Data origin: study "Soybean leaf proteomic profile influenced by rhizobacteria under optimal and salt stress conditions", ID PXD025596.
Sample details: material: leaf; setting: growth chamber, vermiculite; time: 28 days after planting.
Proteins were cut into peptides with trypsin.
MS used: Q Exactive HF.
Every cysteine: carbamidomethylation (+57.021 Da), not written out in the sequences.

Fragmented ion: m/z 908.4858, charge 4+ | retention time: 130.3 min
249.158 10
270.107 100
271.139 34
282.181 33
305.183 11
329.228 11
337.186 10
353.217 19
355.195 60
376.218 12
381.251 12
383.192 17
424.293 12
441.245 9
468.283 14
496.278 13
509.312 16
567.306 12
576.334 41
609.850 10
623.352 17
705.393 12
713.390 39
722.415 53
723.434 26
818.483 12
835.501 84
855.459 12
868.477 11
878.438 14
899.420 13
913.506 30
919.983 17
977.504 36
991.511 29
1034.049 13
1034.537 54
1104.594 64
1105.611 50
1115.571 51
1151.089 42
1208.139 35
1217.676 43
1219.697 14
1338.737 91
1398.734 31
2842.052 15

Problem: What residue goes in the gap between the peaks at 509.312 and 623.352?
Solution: Observed 114.040, residue mass 114.043, matched to asparagine (N).

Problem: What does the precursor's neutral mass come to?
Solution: Evaluating 4 × (m/z − 1.00728) gives 3629.914 Da.

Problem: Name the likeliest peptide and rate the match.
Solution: APIAVGNVIPDGILAYLDEENKPQTVSIHSLATGK [confident, 99%]

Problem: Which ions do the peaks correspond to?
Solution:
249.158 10 unknown
270.107 100 int. PDG
271.139 34 int. VGN
282.181 33 b3
305.183 11 y3
329.228 11 unknown
337.186 10 unknown
353.217 19 b4
355.195 60 unknown
376.218 12 y4
381.251 12 int. PIAV
383.192 17 int. IPDG
424.293 12 unknown
441.245 9 unknown
468.283 14 unknown
496.278 13 int. PDGIL
509.312 16 b6
567.306 12 unknown
576.334 41 y6
609.850 10 unknown
623.352 17 b7
705.393 12 b8-NH3
713.390 39 y7
722.415 53 b8
723.434 26 unknown
818.483 12 b9-NH3
835.501 84 b9
855.459 12 y16 2+
868.477 11 unknown
878.438 14 unknown
899.420 13 unknown
913.506 30 y9
919.983 17 y17 2+
977.504 36 y18 2+
991.511 29 unknown
1034.049 13 y19 2+
1034.537 54 unknown
1104.594 64 b12
1105.611 50 unknown
1115.571 51 y20 2+
1151.089 42 y21 2+
1208.139 35 unknown
1217.676 43 b13
1219.697 14 unknown
1338.737 91 y13
1398.734 31 y26 2+
2842.052 15 unknown

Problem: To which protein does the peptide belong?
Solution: Glutaredoxin-dependent peroxiredoxin (GLYMA_09G192800, A0A0R0IAF2), residues 2 to 36; number of other genes with the same peptide: 1.